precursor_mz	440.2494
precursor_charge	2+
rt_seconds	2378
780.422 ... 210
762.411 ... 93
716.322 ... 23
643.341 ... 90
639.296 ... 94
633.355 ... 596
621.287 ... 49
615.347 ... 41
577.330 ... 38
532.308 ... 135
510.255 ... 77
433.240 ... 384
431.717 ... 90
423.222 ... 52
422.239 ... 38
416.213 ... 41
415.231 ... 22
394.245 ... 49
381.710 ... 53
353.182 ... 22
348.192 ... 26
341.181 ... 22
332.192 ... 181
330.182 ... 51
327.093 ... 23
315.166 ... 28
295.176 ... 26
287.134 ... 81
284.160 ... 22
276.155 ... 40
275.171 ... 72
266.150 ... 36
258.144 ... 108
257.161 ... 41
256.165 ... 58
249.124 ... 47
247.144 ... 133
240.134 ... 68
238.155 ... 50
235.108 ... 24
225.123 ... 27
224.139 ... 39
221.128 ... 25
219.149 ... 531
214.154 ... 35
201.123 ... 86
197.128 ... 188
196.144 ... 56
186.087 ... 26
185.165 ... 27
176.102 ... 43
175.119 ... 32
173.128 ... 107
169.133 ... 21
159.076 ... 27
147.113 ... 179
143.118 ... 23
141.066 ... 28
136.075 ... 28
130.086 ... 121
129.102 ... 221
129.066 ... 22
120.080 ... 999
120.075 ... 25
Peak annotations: 147.11 y1; 275.17 y2; 332.19 y3; 433.24 y4; 532.31 y5; 633.36 y6; 780.42 y7; 247.14 b2; 348.19 b3; 129.10 y1-H2O; 130.09 y1-NH3; 257.16 y2-H2O; 258.14 y2-NH3; 315.17 y3-NH3; 415.23 y4-H2O; 416.21 y4-NH3; 615.35 y6-H2O; 762.41 y7-H2O; 381.71 y7-H2O^2+; 330.18 b3-H2O; 219.15 a2; 141.07 int(TG-H2O); 159.08 int(TG); 173.13 int(TV-CO); 186.09 int(GQ); 201.12 int(TV); 221.13 int(FT-CO); 249.12 int(FT); 287.13 int(TGQ); 120.08 imm. F
Potential peptides:
* VFTVTGQK - 99%
Modifications: none; Theoretical neutral mass: 878.4862 Da; Bond coverage: 7 of 7

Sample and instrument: The biological material was derived from Marchantia polymorpha. The sample was digested using trypsin. The spectra come from Orbitrap Exploris 480, and fragmentation was by HCD.